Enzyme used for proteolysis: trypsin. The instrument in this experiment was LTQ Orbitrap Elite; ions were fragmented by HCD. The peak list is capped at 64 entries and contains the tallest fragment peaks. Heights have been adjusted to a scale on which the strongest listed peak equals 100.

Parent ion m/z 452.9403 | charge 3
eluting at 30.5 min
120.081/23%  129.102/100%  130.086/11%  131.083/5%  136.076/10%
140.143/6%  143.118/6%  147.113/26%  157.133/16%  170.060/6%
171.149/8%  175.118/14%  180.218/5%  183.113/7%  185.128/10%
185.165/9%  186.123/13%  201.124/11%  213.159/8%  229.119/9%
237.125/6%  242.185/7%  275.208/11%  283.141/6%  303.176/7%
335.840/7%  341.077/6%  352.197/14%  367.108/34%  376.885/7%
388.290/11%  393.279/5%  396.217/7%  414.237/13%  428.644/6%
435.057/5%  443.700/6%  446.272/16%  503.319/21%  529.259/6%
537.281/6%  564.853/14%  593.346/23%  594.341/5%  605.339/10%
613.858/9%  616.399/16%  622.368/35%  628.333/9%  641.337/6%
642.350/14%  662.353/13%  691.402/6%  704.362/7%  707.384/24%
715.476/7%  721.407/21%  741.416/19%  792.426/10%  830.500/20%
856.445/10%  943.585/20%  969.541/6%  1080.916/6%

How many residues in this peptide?
Number of residues: 12.

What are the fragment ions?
{"129.10": "y1-H2O", "622.37": "y11²⁺", "147.11": "y1", "503.32": "y4", "943.59": "y8", "830.50": "y7", "741.42": "b7", "616.40": "y5", "564.85": "y10²⁺", "642.35": "b6", "414.24": "b4", "388.29": "y3", "201.12": "a2", "130.09": "y1-NH3", "275.21": "y2", "229.12": "b2", "613.86": "y11-NH3²⁺", "715.48": "y6"}

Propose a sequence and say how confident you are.
LDGKLDVLDIKK (confident, 99%)

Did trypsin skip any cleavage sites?
Number missed: 2, directly after K4 and K11.

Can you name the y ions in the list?
y1, y2, y3, y4, y5, y6, y7, y8, y10 and y11.

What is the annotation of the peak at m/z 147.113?
The ion y1 gives the peak at m/z 147.113; it corresponds to the last residue (K), charge 1+.